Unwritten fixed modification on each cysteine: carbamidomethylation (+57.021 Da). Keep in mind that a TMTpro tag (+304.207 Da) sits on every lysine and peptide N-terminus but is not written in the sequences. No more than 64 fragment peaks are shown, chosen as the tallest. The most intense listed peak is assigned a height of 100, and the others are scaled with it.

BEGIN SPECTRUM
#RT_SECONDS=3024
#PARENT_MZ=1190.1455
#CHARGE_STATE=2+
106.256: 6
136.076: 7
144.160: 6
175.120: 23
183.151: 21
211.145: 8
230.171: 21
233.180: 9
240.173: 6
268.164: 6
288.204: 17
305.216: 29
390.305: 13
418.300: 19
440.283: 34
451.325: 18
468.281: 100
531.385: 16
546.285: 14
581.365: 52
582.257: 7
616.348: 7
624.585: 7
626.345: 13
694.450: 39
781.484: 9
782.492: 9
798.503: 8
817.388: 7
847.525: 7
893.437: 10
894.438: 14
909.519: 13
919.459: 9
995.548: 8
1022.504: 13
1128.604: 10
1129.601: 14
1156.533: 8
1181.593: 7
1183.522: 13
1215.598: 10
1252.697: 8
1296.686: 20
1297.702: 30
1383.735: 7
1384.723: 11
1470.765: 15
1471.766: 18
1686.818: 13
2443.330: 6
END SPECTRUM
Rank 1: YLLSQSSPAPLTAAEEELR, almost certain, 99%
Elemental formula: C99[13C]7H172N24[15N]2O35; Calculated monoisotopic mass: 2378.2654 Da; Precursor error: +4.6 ppm; Matched intensity: 52%; Cleavages seen: 9 of 18; Taxon: Mus musculus; Observed mass: 2378.276 Da; Order not fixed by the main ion series: P8-A9, P10-E17
Peak identities:
175.120	y(1)+ +R
288.204	y(2)+ +L
1128.604	y(10)+
1296.686	y(12)+ +PA
1470.765	y(14)+ +SS
468.281	b(1)+ +Y
581.365	b(2)+ +L
694.450	b(3)+ +L
781.484	b(4)+ +S
440.283	a(1)+
183.151	internal PL-CO
211.145	internal PL
136.076	Y immonium
305.216	cleaved tag
1129.601	y(10)+ M+1
1471.766	y(14)+ M+1

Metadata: Sampled organism(s): Mus musculus. The sample: material: medial prefrontal cortex. Cleavage enzyme: trypsin. MS instrument: Orbitrap Fusion Lumos.